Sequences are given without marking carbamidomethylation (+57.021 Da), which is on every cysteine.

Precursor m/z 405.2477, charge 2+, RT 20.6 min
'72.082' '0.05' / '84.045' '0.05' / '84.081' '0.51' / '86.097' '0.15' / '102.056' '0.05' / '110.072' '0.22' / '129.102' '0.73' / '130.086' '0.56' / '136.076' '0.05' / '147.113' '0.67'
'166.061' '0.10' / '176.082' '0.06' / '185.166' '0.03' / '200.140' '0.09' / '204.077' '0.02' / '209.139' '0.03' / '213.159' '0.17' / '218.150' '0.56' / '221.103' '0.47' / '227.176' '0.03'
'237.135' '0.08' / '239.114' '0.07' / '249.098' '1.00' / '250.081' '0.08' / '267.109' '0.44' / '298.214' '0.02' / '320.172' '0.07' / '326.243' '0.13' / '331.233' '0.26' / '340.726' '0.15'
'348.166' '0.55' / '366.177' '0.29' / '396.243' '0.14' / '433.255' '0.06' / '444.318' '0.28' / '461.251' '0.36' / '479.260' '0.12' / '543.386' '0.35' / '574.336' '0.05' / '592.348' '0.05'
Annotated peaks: immonium V at 72.082 | immonium E-H2O at 84.045 | immonium K-NH3 at 84.081 | immonium L/I at 86.097 | a1 at 102.056 | immonium H at 110.072 | y1-H2O at 129.102 | y1-NH3 at 130.086 | y1 at 147.113 | internal VL-CO at 185.166 | y2-H2O at 200.140 | internal HV-CO at 209.139 | internal VL at 213.159 | y2 at 218.150 | internal LL at 227.176 | internal HV at 237.135 | a2 at 239.114 | b2-H2O at 249.098 | b2 at 267.109 | internal LLA at 298.214 | internal VLL at 326.243 | y3 at 331.233 | y6(2+) at 340.726 | b3-H2O at 348.166 | b3 at 366.177 | prec-H2O(2+) at 396.243 | y4 at 444.318 | b4-H2O at 461.251 | b4 at 479.260 | y5 at 543.386 | b5-H2O at 574.336 | b5 at 592.348
Best candidate: EHVLLAK, firm, 99%
PTMs: none
Elemental formula: C37H64N10O10
Matched intensity: 90%
Cleavages seen: 6 of 6
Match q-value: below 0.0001
Neutral mass: 808.481 Da
Order not fixed by the main ion series: none

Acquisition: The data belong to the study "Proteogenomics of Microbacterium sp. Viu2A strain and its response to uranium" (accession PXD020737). The sample material stems from Microbacterium sp. Sample conditions: strain: Viu2A. Protease used: trypsin. The peptides were measured on Q Exactive HF.